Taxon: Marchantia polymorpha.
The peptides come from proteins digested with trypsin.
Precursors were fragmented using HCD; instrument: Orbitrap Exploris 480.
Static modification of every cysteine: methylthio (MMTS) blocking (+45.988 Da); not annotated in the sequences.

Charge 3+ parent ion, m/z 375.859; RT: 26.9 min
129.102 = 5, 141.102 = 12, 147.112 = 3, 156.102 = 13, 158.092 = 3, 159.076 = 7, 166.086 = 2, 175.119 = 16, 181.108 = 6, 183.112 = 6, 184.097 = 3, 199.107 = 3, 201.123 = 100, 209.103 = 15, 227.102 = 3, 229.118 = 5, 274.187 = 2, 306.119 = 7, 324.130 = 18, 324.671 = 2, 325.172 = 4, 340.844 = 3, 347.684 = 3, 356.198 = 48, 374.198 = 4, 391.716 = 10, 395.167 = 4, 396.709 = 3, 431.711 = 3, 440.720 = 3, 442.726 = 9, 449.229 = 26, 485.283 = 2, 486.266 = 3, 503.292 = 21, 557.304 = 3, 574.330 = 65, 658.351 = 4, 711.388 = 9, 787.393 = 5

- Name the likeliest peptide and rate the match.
  1. DIDAHAQTVR | 99%

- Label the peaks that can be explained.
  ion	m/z
y1-NH3+	158.09
y1+	175.12
int. AH-CO	181.11
a2+	201.12
int. AH	209.10
b2+	229.12
y2+	274.19
int. DAH	324.13
y6-NH3++	347.68
y6++	356.20
y7++	391.72
int. DAHA	395.17
y8-NH3++	440.72
y8++	449.23
y4-H2O+	485.28
y4-NH3+	486.27
y4+	503.29
y5-NH3+	557.30
y5+	574.33
y6+	711.39